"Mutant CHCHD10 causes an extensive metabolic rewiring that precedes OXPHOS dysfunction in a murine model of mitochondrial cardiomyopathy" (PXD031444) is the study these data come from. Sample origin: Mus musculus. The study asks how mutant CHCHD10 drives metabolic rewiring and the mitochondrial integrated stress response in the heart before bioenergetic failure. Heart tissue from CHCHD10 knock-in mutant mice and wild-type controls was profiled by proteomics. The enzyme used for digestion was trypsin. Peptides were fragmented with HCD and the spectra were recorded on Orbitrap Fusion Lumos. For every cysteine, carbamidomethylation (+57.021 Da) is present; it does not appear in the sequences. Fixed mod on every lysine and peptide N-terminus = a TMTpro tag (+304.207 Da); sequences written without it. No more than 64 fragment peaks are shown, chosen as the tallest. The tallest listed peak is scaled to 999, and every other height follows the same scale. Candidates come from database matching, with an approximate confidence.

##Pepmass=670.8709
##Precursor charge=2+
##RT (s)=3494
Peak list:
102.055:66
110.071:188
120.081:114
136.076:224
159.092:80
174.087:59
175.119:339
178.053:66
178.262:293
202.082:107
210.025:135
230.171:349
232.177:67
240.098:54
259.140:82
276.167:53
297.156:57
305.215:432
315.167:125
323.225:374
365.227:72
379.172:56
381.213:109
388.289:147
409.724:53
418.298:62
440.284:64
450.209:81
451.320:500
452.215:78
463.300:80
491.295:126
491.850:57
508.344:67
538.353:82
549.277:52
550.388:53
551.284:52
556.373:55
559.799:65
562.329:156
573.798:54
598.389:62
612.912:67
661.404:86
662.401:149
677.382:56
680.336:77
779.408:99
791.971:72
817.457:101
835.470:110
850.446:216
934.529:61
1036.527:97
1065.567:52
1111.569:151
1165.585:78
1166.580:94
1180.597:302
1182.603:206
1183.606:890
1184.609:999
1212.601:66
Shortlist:
  WAVSSVMTR, probability 99%
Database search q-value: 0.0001
From protein: Actin-histidine N-methyltransferase (Setd3, Q91WC0)
Protein positions: 246-254
Taxon: Mus musculus
Precursor neutral mass: 1339.727 Da
Identified fragments: 159.09 imm. W, 175.12 y1, 259.14 y2-NH3, 276.17 y2, 297.16 y5^2+, 305.22 tag ion, 463.30 a1, 491.30 b1, 562.33 b2, 661.40 b3, 680.34 y6, 779.41 y7, 817.46 b5-H2O, 835.47 b5, 850.45 y8, 934.53 b6, 1065.57 b7